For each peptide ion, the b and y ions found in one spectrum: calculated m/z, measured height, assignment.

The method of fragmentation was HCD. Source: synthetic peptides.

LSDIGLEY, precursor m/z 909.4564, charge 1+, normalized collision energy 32
182.081   5% y1
201.123   31% b2
311.124   11% y2
316.150   100% b3
424.208   2% y3
429.234   9% b4
481.229   2% y4
486.256   61% b5
594.313   2% y5
599.340   13% b6
728.383   4% b7

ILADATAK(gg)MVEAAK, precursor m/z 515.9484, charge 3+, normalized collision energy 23
147.113   4% y1
218.150   1% y2
227.175   24% b2
289.187   3% y3
298.213   1% b3
418.230   6% y4
445.742   5% y7 2+
449.753   1% b8 2+
481.260   4% y8 2+
517.298   6% y5
531.784   4% y9 2+
567.303   8% y10 2+
585.324   1% b6
624.816   7% y11 2+
648.339   12% y6
656.361   1% b7
660.335   100% y12 2+
716.877   38% y13 2+
890.476   5% y7
961.514   4% y8
1062.561   2% y9

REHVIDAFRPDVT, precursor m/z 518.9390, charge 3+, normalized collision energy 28
120.066   54% y1
212.109   17% b3 2+
219.134   4% y2
261.643   68% b4 2+
286.151   3% b2
318.185   40% b5 2+
375.698   72% b6 2+
411.217   16% b7 2+
423.210   100% b3
431.214   6% y4
517.269   5% y9 2+
522.278   86% b4
562.802   10% b9 2+
587.315   8% y5
635.362   3% b5
668.841   63% b11 2+
718.376   43% b12 2+
734.383   14% y6
750.389   5% b6
805.420   18% y7
821.426   2% b7
920.447   60% y8
1033.531   15% y9